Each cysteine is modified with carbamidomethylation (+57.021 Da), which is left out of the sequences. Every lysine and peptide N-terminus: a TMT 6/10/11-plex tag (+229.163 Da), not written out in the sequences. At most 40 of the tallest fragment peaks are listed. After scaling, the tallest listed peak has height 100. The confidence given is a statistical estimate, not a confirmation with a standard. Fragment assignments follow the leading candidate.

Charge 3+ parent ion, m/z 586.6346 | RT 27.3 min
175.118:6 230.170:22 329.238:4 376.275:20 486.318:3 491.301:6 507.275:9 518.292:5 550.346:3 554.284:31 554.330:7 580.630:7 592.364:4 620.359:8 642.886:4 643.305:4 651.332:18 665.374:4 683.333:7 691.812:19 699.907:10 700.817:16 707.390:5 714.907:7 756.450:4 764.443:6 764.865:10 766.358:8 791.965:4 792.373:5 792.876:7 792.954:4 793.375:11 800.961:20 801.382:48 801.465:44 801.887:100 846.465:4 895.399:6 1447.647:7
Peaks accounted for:
- intact tag, 230.170
- y1, 376.275
- y2, 491.301
- b2, 507.275
- b7 2+, 554.284
- parent-H2O 3+, 580.630
- a3, 592.364
- b3, 620.359
- y3, 651.332
- y9 2+, 683.333
- b9 2+, 691.812
- b4, 707.390
- y4, 766.358
- b5-NH3, 846.465
- y5, 895.399
First choice: YNISREDCDK
Confidence in the match: 0.99
Mods: only the fixed ones
Chemical formula: C68[13C]8H122N18[15N]2O25S
Precursor error: -0.0 ppm
Intensity explained: 33%
Bonds covered: 9 of 9
Species: Felis catus
Measured neutral mass: 1756.882 Da

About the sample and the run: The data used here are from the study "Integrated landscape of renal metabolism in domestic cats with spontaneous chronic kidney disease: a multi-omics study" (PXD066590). Taxonomy: Felis catus. Conditions of this sample: material: kidney cortex. For digestion, trypsin was used. Acquired on Orbitrap Fusion Lumos.